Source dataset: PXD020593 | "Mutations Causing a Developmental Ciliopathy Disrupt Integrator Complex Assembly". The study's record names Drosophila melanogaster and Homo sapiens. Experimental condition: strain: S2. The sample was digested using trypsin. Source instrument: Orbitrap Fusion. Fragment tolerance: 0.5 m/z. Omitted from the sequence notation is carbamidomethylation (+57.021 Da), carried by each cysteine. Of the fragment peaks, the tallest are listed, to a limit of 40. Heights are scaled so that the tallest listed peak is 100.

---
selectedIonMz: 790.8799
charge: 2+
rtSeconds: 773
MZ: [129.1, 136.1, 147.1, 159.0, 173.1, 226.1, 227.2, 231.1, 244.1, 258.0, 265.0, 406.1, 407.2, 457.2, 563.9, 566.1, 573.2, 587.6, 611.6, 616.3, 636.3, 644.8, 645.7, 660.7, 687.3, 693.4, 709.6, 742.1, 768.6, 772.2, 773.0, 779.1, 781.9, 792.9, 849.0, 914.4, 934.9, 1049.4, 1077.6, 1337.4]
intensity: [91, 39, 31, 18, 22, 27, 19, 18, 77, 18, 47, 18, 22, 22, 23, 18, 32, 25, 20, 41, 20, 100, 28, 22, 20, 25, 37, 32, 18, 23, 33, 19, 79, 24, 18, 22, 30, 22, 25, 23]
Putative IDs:
1. YEGGPYGQRPMTPK (0.99)
Molecular formula: C70H105N19O21S | Calculated monoisotopic mass: 1579.7453 Da | Precursor error: -0.0 ppm | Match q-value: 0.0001 | Order not shown by the fragments: G7-R9, P10-T12
Interpreted peaks: 129.1 is y1-H2O, 147.1 is y1, 226.1 is y2-H2O, 244.1 is y2, 265.0 is a2, 407.2 is b4, 573.2 is y5, 616.3 is y11²⁺, 644.8 is y12²⁺, 709.6 is y13²⁺, 781.9 is precursor-H2O²⁺, 914.4 is y8, 1077.6 is y9, 1337.4 is b12